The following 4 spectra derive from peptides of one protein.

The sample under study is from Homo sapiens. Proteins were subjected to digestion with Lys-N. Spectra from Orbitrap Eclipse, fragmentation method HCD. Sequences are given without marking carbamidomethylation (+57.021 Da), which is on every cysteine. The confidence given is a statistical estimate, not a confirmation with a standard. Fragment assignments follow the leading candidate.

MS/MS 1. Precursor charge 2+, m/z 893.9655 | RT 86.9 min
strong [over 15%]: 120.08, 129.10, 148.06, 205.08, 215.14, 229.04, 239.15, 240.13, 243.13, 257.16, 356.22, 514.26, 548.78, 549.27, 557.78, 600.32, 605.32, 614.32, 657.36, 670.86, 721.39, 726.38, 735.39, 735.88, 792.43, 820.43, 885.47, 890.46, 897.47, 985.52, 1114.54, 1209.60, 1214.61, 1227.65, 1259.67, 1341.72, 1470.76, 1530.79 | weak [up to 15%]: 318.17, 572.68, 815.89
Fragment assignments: 148.06 [y1], 205.08 [y2], 215.14 [EL-CO internal], 239.15 [b2-H2O], 240.13 [b2-NH3], 243.13 [EL internal], 257.16 [b2], 318.17 [y3], 356.22 [b3], 514.26 [b8 2+], 548.78 [b9-H2O 2+], 549.27 [b9-NH3 2+], 557.78 [b9 2+], 605.32 [b10-H2O 2+], 614.32 [b5], 670.86 [b11 2+], 726.38 [b12-H2O 2+], 735.39 [b12 2+], 820.43 [b14 2+], 890.46 [b7], 897.47 [y8], 1114.54 [b9], 1227.65 [b10], 1530.79 [y13]
Proposed peptide: KQVEELYHSLLELGE - 99%

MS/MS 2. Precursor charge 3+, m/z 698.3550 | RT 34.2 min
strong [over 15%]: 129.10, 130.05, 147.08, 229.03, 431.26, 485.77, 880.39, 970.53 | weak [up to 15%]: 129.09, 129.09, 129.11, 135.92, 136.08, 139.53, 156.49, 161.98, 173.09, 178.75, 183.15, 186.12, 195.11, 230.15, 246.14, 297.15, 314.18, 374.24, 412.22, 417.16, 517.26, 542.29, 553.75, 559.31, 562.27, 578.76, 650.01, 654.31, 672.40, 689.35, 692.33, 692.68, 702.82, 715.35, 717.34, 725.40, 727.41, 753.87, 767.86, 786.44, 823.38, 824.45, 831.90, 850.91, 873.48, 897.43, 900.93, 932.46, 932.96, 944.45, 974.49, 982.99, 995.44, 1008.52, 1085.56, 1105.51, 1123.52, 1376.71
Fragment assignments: 130.05 [y1-NH3], 136.08 [imm(Y)], 147.08 [y1], 173.09 [TA internal], 186.12 [GK internal], 230.15 [b2], 246.14 [y2], 314.18 [QGK internal], 374.24 [y3], 412.22 [PSNL internal], 417.16 [ATDE internal], 431.26 [y4], 485.77 [y9 2+], 517.26 [b5], 542.29 [y5-NH3], 553.75 [b10-NH3 2+], 559.31 [y5], 562.27 [b10 2+], 654.31 [b12 2+], 672.40 [y6], 692.68 [parent-NH3 3+], 702.82 [b13-NH3 2+], 717.34 [b7], 767.86 [b14 2+], 786.44 [y7], 823.38 [b15-NH3 2+], 831.90 [b15 2+], 873.48 [y8], 880.39 [b8], 932.46 [y17 2+], 932.96 [y17 2+ M+1], 970.53 [y9], 982.99 [y18 2+], 1085.56 [y10], 1105.51 [b10-H2O], 1123.52 [b10], 1376.71 [y12]
Proposed peptide: KTATDEAYKDPSNLQGKVQ - 99%

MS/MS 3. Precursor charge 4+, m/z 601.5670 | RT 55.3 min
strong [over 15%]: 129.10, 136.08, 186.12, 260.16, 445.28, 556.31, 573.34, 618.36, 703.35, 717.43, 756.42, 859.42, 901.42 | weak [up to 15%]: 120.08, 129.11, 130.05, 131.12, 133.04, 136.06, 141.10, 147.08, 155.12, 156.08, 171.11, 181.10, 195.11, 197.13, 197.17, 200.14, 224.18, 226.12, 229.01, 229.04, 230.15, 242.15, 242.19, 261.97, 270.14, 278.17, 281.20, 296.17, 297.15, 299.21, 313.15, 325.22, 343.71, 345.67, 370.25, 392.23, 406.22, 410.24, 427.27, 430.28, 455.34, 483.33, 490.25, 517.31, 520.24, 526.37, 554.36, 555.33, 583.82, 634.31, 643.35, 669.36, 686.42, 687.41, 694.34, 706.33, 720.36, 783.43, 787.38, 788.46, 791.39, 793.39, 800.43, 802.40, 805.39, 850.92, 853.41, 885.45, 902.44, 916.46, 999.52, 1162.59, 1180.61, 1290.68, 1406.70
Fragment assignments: 130.05 [y1-NH3], 136.08 [imm(Y)], 147.08 [y1], 186.12 [GK internal], 224.18 [b2-H2O], 242.15 [y2-H2O], 242.19 [b2], 260.16 [y2], 299.21 [GKL internal], 313.15 [PTN internal], 343.71 [y6 2+], 370.25 [b3], 392.23 [y7-NH3 2+], 427.27 [y4-H2O], 445.28 [y4], 455.34 [a4], 483.33 [b4], 526.37 [a5], 554.36 [b5], 556.31 [y5-NH3], 573.34 [y5], 686.42 [y6], 694.34 [b12-H2O 2+], 703.35 [b12 2+], 756.42 [b7], 783.43 [y7-NH3], 793.39 [b14-H2O 2+], 802.40 [b14 2+], 850.92 [b15-NH3 2+], 859.42 [b15 2+], 885.45 [b8], 999.52 [b9], 1162.59 [b10], 1290.68 [b11]
Proposed peptide: KLQIASDENYKDPTNLQGKLQ - 99%
Apparently also in the isolation window: KTVEEAENIAVTSGVVR [z=3] - 230.15 [b2], 430.28 [y4], 517.31 [y5], 618.36 [y6], 787.38 [b7], 788.46 [y8], 901.42 [b8]

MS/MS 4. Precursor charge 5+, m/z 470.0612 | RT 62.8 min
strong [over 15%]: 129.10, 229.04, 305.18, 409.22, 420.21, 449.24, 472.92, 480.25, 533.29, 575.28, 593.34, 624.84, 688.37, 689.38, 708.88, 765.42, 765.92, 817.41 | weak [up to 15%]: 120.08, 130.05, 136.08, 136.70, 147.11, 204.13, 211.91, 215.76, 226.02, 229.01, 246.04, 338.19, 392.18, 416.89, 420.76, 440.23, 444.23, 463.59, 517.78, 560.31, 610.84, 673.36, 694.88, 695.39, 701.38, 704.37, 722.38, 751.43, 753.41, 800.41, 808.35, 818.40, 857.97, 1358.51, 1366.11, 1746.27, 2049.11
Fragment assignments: 129.10 [y1-H2O], 147.11 [y1], 204.13 [y2], 305.18 [y3], 409.22 [y8 2+], 416.89 [b11 3+], 420.21 [y4], 449.24 [b12 3+], 472.92 [b13 3+], 533.29 [y5], 560.31 [b10 2+], 624.84 [b11 2+], 673.36 [b12 2+], 689.38 [y7], 708.88 [b13 2+], 765.42 [b14 2+], 765.92 [b14 2+ M+1], 800.41 [y8-NH3], 857.97 [b16 2+]
Proposed peptide: KRLEAELAAHEPAIQGVLDTGK - 99%

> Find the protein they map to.
Spectrin alpha chain, non-erythrocytic 1 (SPTAN1, Q13813).